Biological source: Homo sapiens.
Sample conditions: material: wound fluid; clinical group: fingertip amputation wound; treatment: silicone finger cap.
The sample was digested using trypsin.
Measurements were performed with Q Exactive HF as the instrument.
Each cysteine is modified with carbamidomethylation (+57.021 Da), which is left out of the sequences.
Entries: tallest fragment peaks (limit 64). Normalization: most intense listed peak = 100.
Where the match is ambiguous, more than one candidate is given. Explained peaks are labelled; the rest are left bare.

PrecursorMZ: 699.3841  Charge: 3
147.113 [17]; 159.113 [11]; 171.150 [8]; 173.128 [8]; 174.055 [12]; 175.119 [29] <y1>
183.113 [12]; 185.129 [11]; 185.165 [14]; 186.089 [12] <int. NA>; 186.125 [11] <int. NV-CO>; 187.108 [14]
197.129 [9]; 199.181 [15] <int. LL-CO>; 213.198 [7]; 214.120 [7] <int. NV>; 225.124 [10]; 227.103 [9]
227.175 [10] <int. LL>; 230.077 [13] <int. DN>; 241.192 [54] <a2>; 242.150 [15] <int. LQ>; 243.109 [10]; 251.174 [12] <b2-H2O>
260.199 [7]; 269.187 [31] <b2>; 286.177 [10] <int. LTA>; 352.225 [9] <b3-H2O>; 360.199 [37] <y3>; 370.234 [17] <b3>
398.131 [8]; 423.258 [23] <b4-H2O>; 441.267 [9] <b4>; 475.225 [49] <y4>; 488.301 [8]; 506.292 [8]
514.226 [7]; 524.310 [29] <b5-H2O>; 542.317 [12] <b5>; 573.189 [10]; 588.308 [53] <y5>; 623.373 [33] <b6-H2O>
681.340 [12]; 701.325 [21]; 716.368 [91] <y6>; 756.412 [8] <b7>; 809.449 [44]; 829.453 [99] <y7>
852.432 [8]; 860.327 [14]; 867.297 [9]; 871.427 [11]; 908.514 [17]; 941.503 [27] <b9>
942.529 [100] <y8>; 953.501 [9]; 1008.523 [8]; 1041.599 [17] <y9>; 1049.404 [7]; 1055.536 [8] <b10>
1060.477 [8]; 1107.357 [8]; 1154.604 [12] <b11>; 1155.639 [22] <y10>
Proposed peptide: [Acetyl]-ILTATVDNANVLLQIDNAR (80%); none of these (20%)